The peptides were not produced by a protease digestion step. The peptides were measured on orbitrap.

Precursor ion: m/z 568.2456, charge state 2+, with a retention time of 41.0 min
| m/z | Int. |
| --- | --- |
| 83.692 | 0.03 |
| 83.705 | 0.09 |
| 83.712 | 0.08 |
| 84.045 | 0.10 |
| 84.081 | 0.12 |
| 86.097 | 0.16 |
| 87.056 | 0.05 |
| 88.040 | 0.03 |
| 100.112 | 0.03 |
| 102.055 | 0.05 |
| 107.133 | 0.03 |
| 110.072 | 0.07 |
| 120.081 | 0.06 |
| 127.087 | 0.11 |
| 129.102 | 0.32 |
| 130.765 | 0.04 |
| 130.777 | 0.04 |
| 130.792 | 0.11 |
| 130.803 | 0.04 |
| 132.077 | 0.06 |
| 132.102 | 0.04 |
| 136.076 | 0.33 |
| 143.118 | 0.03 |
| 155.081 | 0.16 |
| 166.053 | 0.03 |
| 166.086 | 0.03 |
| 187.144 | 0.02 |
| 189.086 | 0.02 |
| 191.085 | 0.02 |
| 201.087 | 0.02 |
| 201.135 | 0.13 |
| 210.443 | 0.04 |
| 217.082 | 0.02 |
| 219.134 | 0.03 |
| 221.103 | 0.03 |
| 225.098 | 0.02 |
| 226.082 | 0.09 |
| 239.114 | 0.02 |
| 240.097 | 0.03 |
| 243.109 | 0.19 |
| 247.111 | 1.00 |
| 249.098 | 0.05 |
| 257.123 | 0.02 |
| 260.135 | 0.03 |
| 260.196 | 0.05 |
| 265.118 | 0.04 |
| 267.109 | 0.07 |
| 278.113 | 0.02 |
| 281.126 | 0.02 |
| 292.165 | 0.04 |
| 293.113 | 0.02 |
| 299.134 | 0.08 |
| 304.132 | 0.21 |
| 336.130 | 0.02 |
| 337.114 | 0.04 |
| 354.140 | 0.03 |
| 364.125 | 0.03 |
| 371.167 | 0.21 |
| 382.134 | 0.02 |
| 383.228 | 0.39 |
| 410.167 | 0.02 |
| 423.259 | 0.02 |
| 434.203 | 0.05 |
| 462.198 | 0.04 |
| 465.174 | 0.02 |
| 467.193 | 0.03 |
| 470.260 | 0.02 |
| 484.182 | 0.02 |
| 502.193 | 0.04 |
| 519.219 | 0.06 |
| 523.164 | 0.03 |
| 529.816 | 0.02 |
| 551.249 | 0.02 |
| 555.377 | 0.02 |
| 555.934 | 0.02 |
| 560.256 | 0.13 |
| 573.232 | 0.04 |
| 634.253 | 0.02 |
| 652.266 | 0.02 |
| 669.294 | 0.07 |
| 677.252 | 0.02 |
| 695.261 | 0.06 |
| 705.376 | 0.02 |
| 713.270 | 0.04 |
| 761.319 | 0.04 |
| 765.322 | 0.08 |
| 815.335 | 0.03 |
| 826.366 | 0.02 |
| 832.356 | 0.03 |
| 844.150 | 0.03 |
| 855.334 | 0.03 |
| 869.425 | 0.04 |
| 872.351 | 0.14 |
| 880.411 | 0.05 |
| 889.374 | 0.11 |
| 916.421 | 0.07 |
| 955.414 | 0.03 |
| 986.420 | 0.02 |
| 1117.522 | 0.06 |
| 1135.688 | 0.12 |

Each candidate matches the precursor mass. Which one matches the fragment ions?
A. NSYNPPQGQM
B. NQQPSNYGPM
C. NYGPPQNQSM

Answer: B, NQQPSNYGPM.

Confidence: 99%
Fragment ions: 247.111 [y2], 136.076 [Imm-Y], 304.132 [y3], 371.167 [b3], 243.109 [b2], 872.351 [b8-NH3], 889.374 [b8], 84.045 [Imm-Q-NH3], 226.082 [b2-NH3], 765.322 [y7], 299.134 [internal PSN], 669.294 [b6], 519.219 [internal PSNYG], 87.056 [a1], 462.198 [internal PSNY], 354.140 [b3-NH3], 815.335 [b7-NH3], 467.193 [y4], 832.356 [b7], 281.126 [internal PSN-H2O], 652.266 [b6-NH3], 225.098 [b2-H2O]
Looks chimeric with: EHDTTEYKL (2+, m/z 568.27): 132.102 [y1], 260.196 [y2], 267.109 [b2], 382.134 [b3], 423.259 [y3], 713.270 [b6], 869.425 [y7]